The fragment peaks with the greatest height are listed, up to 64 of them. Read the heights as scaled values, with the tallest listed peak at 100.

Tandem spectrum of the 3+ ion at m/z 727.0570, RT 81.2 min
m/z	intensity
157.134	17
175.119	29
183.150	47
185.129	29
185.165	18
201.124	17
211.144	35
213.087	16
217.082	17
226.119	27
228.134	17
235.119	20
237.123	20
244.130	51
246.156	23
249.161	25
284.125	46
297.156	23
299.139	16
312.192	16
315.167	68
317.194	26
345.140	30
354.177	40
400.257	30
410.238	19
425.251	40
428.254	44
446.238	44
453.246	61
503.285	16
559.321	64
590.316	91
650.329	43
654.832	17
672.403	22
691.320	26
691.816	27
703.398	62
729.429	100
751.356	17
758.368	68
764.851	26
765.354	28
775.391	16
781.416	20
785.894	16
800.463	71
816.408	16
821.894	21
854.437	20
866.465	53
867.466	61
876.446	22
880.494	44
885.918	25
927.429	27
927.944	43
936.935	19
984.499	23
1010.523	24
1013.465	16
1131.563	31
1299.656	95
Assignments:
729.429 → y_7
1299.656 → y_13
800.463 → y_8
315.167 → b_4
559.321 → y_5
453.246 → internal-PGAAGV
244.130 → b_3
284.125 → internal-PAD
428.254 → b_5
880.494 → b_11
446.238 → y_4
650.329 → y_13^2
354.177 → internal-PGAAG
1131.563 → y_11
400.257 → a_5
345.140 → internal-SEAG
175.119 → y_1
226.119 → b_3-18
317.194 → y_3
246.156 → y_2
297.156 → b_4-18
876.446 → y_19^2
672.403 → y_6
781.416 → b_10
410.238 → b_5-18
228.134 → internal-GVA
ID: SGVALPGAAGVPADSEAGLLEAAR (confident, 99%)
Modifications: none
Formula: C93H155N27O33
Monoisotopic mass: 2178.1281 Da
Error: +9.7 ppm
Intensity explained: 50%
Bonds covered: 14 of 23
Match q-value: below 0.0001
From protein: Inactive phospholipase C-like protein 1 (Plcl1, Q3USB7)
Location: 48-71
Species: Mus musculus
Precursor neutral mass: 2178.149 Da

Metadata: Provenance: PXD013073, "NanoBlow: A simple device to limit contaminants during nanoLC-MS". Derived from Mus musculus. Experimental condition: material: brain tryptic digest; dose: 100 ng peptide injected. The protein sample was treated with trypsin for digestion. Peptides were fragmented with HCD and the spectra were recorded on Q Exactive.